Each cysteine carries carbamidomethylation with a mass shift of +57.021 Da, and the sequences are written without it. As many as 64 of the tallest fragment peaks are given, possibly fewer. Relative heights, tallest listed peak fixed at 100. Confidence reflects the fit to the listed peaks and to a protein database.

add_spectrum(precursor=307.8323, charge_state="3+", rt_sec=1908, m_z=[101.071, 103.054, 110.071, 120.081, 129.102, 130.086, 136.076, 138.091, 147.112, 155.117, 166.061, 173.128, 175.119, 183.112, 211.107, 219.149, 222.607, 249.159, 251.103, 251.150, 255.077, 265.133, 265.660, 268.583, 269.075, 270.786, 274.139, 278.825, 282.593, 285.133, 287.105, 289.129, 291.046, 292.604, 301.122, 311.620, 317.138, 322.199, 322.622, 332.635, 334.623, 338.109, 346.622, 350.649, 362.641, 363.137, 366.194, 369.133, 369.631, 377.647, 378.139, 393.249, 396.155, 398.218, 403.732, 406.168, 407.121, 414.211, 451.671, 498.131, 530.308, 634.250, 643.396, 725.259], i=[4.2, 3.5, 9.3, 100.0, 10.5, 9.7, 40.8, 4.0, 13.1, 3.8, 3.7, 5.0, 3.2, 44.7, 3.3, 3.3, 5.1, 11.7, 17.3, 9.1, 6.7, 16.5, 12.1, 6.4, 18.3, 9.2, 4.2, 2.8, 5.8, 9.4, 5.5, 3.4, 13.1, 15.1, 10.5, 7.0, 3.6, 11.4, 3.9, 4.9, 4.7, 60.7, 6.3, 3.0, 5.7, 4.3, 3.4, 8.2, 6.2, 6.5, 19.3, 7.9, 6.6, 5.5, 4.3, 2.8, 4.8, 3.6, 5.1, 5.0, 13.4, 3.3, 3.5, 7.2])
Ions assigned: 147.112 is y1 +K, 393.249 is y3 +FV, 530.308 is y4 +H, 265.660 is y4++, 643.396 is y5 +L, 322.199 is y5++, 403.732 is y6++ +Y, 129.102 is y1-H2O, 130.086 is y1-NH3, 251.103 is a2, 398.218 is internal LHF, 414.211 is internal YLH, 110.071 is imm. H, 120.081 is imm. F, 136.076 is imm. Y
Peptide: DYLHFVK 0.99
Mods: none
Molecular formula: C45H64N10O11
Precursor error: -0.6 ppm
Cleavages seen: 5 of 6
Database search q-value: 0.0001
Precursor neutral mass: 920.475 Da
Residues the ladder does not order: F5-V6

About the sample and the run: Sample species: Arabidopsis thaliana. Sample details: material: anthers; time: flower stage 12-15; genotype: QQS overexpression (35S:QQS-GFP); extract: anti-GFP immunoprecipitation. enzyme=trypsin. Setup: LTQ, HCD.